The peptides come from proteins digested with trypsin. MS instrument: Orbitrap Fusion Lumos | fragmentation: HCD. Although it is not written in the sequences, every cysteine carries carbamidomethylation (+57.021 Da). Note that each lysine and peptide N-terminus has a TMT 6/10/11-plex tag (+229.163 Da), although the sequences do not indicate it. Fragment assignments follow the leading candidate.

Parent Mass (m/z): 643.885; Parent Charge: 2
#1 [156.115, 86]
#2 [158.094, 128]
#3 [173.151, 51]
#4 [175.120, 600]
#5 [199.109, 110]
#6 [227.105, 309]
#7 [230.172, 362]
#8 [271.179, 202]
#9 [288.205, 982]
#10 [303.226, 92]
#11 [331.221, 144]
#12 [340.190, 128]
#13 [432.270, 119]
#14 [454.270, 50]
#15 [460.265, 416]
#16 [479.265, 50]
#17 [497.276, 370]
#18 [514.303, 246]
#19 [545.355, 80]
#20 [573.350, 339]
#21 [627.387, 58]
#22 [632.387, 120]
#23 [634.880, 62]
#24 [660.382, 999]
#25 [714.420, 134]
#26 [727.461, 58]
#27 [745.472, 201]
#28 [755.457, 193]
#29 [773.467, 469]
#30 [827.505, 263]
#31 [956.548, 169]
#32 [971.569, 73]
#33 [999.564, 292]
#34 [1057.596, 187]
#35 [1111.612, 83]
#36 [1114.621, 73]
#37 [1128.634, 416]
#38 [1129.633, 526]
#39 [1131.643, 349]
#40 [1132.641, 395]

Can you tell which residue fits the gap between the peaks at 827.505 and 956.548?
Subtraction gives 129.043, which matches the residue mass of glutamate (E) (129.043).

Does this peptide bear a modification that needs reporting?
No, none.

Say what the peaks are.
{"158.09": "y1-NH3", "175.12": "y1", "199.11": "internal PE-CO", "227.11": "internal PE", "230.17": "cleaved tag", "271.18": "y2-NH3", "288.21": "y2", "303.23": "a1", "331.22": "b1", "340.19": "internal IPE", "432.27": "a2", "460.27": "b2", "497.28": "y4-NH3", "514.30": "y4", "545.36": "a3", "573.35": "b3", "627.39": "y5", "632.39": "a4", "634.88": "precursor-H2O++", "660.38": "b4", "714.42": "y6", "745.47": "a5", "755.46": "b5-H2O", "773.47": "b5", "827.51": "y7", "956.55": "y8", "971.57": "a7", "999.56": "b7"}

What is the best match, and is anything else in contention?
  TELSIPELR 0.99